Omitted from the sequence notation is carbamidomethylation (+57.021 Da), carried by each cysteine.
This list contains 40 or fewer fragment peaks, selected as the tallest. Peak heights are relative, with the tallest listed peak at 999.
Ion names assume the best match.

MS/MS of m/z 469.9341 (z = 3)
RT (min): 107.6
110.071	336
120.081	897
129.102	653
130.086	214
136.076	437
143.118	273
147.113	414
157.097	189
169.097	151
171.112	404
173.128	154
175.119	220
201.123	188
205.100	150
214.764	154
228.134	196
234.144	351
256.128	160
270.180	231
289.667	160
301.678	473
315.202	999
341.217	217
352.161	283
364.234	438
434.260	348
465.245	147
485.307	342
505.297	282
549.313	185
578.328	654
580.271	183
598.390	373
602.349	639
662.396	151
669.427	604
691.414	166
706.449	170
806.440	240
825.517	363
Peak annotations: no assignments
Possible peptides: unidentified
Precursor neutral mass: 1406.780 Da

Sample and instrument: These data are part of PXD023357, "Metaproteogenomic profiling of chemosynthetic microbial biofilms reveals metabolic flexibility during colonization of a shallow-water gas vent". Recorded for this sample: organism: microbial mat metagenome (Epsilon- and Gammaproteobacteria); material: filamentous microbial biofilm; setting: shallow-water marine gas vent, about 3 m depth; extract: total protein, Laemmli buffer and urea, in-gel trypsin digest; method: label-free nanoLC-MS/MS, C18, Q Exactive HF, data-dependent acquisition. Proteolysis: trypsin.